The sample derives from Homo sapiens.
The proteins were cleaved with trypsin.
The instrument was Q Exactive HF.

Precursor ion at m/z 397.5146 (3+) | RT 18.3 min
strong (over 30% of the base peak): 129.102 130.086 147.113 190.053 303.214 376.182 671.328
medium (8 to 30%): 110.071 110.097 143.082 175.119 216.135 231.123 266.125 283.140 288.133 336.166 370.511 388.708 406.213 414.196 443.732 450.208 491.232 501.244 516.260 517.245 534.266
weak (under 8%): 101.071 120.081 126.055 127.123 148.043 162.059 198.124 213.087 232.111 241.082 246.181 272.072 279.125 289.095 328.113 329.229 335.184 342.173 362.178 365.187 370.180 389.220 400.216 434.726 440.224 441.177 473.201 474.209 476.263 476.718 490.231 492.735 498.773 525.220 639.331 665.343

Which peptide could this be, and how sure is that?
(+42.01)-M(+15.99)DSKHQC(+57.02)VK, probability 99%

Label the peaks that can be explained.
101.071 = imm. Q, 110.071 = imm. H, 129.102 = y1-H2O, 130.086 = y1-NH3, 147.113 = y1, 162.059 = a1, 190.053 = b1, 198.124 = internal SK-H2O, 216.135 = internal SK, 241.082 = b2-CH4SO, 246.181 = y2, 266.125 = internal HQ, 289.095 = internal QC(+57.02), 328.113 = b3-CH4SO, 336.166 = y5²⁺, 376.182 = prec-CH4SO³⁺, 400.216 = y6²⁺, 406.213 = y3, 434.726 = y7-H2O²⁺, 443.732 = y7²⁺, 492.735 = y8-NH3²⁺, 501.244 = y8²⁺, 516.260 = y4-H2O, 517.245 = y4-NH3, 525.220 = internal HQC(+57.02)V, 534.266 = y4, 671.328 = y5

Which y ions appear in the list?
y1, y2, y3, y4, y5, y6, y7 and y8.

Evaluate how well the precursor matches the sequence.
Error in ppm: 0.0 (calculated m/z 397.5146).

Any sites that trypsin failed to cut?
Missed sites: 1, after K4.

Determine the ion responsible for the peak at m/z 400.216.
m/z 400.216, ion y6²⁺, the last 6 residues (KHQCVK), charge 2+.